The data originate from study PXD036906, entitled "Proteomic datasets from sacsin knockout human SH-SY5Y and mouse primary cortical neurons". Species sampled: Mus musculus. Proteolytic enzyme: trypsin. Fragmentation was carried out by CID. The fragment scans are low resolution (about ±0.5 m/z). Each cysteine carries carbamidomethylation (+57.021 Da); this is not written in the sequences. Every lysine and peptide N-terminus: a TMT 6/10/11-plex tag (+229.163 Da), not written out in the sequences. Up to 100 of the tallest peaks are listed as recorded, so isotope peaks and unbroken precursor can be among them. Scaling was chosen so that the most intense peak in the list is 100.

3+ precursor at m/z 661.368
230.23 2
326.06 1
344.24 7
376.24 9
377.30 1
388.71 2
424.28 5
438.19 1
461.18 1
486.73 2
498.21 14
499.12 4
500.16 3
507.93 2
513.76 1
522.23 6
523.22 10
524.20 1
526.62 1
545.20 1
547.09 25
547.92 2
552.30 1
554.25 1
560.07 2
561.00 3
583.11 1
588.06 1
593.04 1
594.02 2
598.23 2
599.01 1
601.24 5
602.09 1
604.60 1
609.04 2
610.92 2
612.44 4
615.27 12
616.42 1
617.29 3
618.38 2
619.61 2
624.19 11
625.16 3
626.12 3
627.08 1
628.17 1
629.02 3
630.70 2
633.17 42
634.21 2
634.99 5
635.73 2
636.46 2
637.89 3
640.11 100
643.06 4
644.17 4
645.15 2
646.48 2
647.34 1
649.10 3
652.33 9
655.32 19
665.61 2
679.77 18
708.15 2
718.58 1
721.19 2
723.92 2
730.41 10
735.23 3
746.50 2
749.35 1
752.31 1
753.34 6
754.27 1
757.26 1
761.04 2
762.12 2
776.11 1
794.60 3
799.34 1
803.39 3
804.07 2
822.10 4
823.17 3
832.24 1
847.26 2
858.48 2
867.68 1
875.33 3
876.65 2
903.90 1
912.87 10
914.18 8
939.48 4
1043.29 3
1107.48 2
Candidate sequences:
1) FRENVPAWETFK: 0.99
Modifications: only the fixed ones | Elemental formula: C88[13C]8H142N20[15N]2O23 | Calculated mass: 1981.0827 Da | Intensity explained: 27% | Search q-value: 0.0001 | Taxon: Mus musculus | Order not fixed by the main ion series: R2-V5, P6-A7
Peak annotations:
376.24 y1
523.22 y2
624.19 y3
753.34 y4
939.48 y5
1107.48 y7
803.39 y11++
875.33 b5
522.23 b7++
615.27 b8++
679.77 b9++
730.41 b10++
652.33 y9-NH3++ or y9-H2O++
655.32 p-H2O+++
377.30 y1 isotope
524.20 y2 isotope
625.16 y3 isotope
754.27 y4 isotope